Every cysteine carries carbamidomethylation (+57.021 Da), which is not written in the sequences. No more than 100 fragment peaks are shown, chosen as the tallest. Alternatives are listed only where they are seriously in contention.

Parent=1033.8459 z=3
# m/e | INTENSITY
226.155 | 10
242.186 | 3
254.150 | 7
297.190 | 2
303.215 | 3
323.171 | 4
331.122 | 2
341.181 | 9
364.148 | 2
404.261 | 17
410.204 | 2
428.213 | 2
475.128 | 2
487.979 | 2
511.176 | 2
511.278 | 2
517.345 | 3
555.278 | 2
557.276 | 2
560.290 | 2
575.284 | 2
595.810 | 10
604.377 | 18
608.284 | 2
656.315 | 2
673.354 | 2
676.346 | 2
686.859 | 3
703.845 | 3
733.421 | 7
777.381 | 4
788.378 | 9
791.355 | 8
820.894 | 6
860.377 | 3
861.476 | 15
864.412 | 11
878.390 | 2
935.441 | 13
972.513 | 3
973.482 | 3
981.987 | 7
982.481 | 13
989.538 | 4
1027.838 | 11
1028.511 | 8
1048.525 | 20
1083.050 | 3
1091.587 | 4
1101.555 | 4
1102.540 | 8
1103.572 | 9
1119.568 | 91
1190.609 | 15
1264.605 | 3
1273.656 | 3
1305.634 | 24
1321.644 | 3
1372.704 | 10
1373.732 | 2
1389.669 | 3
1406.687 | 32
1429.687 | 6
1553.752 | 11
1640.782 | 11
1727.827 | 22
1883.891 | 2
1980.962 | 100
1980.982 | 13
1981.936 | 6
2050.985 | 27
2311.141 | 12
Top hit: KLSENTDFLAPGVSSFTDSNQQESITKR
Chance of being right: 99%
Modifications: none | Formula: C132H211N37O49 | Calculated mass: 3098.5156 Da | Mass error: +0.1 ppm | Bond coverage: 24 of 27 | Protein: SPARC-like protein 1 (SPARCL1, Q14515) | Residues: 133-160 | Residues whose order the peaks leave open: K1-L2, S3-E4, K27-R28
Peak labels:
* 242.186 = b2
* 254.150 = PGV internal
* 303.215 = y2
* 331.122 = SEN internal
* 341.181 = PGVS internal
* 364.148 = TDF internal
* 404.261 = y3
* 428.213 = PGVSS internal
* 517.345 = y4
* 555.278 = b5-NH3
* 560.290 = b10++
* 575.284 = PGVSSF internal
* 595.810 = y10++
* 604.377 = y5
* 656.315 = b6-NH3
* 673.354 = b6
* 686.859 = b13++
* 703.845 = y12++
* 733.421 = y6
* 777.381 = y13++
* 788.378 = b7
* 820.894 = y14++
* 861.476 = y7
* 864.412 = y15++
* 935.441 = b8
* 972.513 = y8-NH3
* 981.987 = y18-H2O++
* 982.481 = y18-NH3++
* 989.538 = y8
* 1027.838 = precursor-H2O+++
* 1048.525 = b9
* 1083.050 = y20++
* 1101.555 = b10-H2O
* 1102.540 = b10-NH3
* 1103.572 = y9
* 1119.568 = b10
* 1190.609 = y10
* 1264.605 = y23++
* 1273.656 = b12
* 1305.634 = y11
* 1321.644 = y24++
* 1372.704 = b13
* 1389.669 = y12-NH3
* 1406.687 = y12
* 1429.687 = y26++
* 1553.752 = y13
* 1640.782 = y14
* 1727.827 = y15
* 1883.891 = y17
* 1980.962 = y18

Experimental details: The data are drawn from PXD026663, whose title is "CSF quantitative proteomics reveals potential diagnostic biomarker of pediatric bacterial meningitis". Sampled organism(s): Homo sapiens. Conditions of this sample: material: cerebrospinal fluid. The digest was prepared with trypsin. Analysis was carried out on Q Exactive. Fragments with a clear isotope pattern were recalculated as singly charged ions.